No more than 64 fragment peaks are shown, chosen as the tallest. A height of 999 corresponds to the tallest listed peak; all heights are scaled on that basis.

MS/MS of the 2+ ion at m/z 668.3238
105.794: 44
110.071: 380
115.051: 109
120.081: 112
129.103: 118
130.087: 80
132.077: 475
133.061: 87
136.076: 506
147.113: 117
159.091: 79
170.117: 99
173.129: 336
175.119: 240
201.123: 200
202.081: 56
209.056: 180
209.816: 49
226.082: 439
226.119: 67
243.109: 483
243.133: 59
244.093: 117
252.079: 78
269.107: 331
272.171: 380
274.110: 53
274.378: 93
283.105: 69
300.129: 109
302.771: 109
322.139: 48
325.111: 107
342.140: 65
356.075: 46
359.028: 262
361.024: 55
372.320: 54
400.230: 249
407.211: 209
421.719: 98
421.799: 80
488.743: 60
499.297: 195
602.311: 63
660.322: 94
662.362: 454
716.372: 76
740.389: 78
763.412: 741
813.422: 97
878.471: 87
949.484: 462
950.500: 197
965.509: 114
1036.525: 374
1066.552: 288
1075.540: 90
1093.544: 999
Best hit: NQGSWTYVQPR
Chance of being right: 0.99
Close rivals: none in contention
Modifications: none
Calculated monoisotopic mass: 1334.6367 Da
Precursor mass error: -2.8 ppm
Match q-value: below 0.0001
Source protein: 2-oxoglutarate dehydrogenase, mitochondrial (Ogdh1, A8JNU6)
Position in protein: 954-964
Species: Drosophila melanogaster
Precursor neutral mass: 1334.633 Da
Fragment matches: 1093.544 y(9), 763.412 y(6), 136.076 Imm-Y, 243.109 b(2), 949.484 y(7), 662.362 y(5), 226.082 b(2)-NH3, 272.171 y(2), 1036.525 y(8), 400.230 y(3), 175.119 y(1), 499.297 y(4), 300.129 b(3), 1075.540 y(9)-H2O, 159.091 Imm-W, 283.105 b(3)-NH3, 226.119 internal QP

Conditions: The analysed material came from Drosophila melanogaster. Conditions of this sample: material: flight muscle. The protease used was trypsin. The mass spectrometer used was Q Exactive HF, with HCD as the fragmentation method.